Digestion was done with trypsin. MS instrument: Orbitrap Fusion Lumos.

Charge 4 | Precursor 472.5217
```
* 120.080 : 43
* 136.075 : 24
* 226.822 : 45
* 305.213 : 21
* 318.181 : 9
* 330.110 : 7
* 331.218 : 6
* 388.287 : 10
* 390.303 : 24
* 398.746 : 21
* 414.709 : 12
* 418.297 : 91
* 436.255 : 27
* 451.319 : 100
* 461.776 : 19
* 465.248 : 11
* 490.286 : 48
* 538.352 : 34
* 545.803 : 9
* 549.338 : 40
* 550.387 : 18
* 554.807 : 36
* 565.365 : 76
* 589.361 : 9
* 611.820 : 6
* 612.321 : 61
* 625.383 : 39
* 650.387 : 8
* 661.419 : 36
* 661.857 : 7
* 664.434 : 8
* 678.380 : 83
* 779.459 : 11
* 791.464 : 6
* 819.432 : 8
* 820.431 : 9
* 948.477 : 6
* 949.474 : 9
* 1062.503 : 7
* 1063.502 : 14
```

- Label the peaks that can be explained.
    461.776 y5^2+
  490.286 y6^2+ +G
  554.807 y7^2+ +E
  612.321 y8^2+ +D
  661.857 y9^2+ +V
  418.297 b1 +(+304.21)-I
  565.365 b2 +F
  664.434 b3 +V
  779.459 b4 +D
  545.803 y7-H2O^2+
  390.303 a1
  120.080 imm. F
  305.213 whole tag

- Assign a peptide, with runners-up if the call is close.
  * (+304.21)-IFVDEGPSMK(+304.21)R, 99%

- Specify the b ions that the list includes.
  b1, b2, b3 and b4.

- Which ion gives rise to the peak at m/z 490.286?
  It is y6^2+ at m/z 490.286: the last 6 residues (GPSMKR), charge 2+.